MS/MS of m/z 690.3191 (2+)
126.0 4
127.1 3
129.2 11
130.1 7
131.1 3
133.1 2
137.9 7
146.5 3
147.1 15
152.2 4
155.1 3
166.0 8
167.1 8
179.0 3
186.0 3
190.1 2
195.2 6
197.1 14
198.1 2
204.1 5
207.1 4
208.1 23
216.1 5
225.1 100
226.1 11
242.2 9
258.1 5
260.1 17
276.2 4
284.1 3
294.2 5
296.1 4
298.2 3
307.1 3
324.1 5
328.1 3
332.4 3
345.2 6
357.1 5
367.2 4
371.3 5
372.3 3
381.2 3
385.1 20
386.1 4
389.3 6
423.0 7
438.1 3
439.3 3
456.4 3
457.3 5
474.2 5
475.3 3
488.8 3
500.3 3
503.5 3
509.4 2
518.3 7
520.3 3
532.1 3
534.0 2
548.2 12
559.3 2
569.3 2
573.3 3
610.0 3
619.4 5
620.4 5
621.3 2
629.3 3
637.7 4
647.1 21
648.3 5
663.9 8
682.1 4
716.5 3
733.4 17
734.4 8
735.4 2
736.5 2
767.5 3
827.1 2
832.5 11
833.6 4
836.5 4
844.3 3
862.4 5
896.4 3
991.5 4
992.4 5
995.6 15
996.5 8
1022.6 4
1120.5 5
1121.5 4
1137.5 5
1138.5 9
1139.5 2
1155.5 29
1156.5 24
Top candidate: SHC(cam)YVSQEELK [0.99]
Modifications: carbamidomethylation on C3 | Cleavages seen: 8 of 10 | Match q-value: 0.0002 | Observed mass: 1378.624 Da | Stretches of unproven order: S1-H2, S6-Q7
Fragment annotation: y1-18 at 129.2, y1 at 147.1, a2 at 197.1, b2-18 at 207.1, b2 at 225.1, y2-18 at 242.2, y2 at 260.1, a3 at 357.1, b3 at 385.1, b3 13C at 386.1, y3 at 389.3, y4-18 at 500.3, y4 at 518.3, b4 at 548.2, b5 or y10(2+) at 647.1, y6 at 733.4, y7 at 832.5, y7 13C at 833.6, b7-18 at 844.3, b7 at 862.4, b8 at 991.5, y8 at 995.6, y8 13C at 996.5, b9 at 1120.5, y9-18 at 1137.5, y9-17 at 1138.5, y9-17 13C at 1139.5, y9 at 1155.5, y9 13C at 1156.5

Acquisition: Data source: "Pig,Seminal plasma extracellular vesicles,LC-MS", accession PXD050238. Species sampled: Sus scrofa domesticus. Sample conditions: strain: Yorkshire; material: seminal plasma extracellular vesicles; extract: ultracentrifugation-isolated vesicles, urea lysis, FASP trypsin digest. The digest was prepared with trypsin. Instrument: Orbitrap Fusion (fragmentation by HCD). MS2 resolution: low (0.5 m/z tolerance).